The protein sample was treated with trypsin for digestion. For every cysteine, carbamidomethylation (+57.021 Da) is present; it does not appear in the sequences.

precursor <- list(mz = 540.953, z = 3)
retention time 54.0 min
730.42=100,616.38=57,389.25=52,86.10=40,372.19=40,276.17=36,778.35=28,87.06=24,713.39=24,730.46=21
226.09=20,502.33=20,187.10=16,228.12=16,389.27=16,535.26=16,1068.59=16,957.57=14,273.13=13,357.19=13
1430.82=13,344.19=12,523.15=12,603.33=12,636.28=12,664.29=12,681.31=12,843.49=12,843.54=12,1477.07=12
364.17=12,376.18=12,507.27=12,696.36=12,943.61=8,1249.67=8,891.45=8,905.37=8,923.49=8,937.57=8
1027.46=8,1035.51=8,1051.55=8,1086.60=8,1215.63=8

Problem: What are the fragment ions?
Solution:
mz,ion
86.10,imm L/I
87.06,imm N
187.10,b2+
276.17,y2+
372.19,b4+
389.25,y3+
502.33,y4+
535.26,b5+
616.38,y5+
664.29,b6+
713.39,y6-NH3+
730.42,y6+
843.49,y7+
957.57,y8+
1068.59,y9-H2O+
1086.60,y9+
1249.67,y10+

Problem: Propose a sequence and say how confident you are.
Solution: VSNAYENLNNLLTR
Probability: 99%

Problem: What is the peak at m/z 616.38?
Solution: The annotation at m/z 616.38 is y5+, which stands for the last 5 residues (NLLTR), charge 1+.

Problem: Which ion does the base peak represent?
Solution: m/z 730.42 is assigned as y6+, that is, the last 6 residues (NNLLTR), charge 1+.

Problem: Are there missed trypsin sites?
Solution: Missed cleavages: none.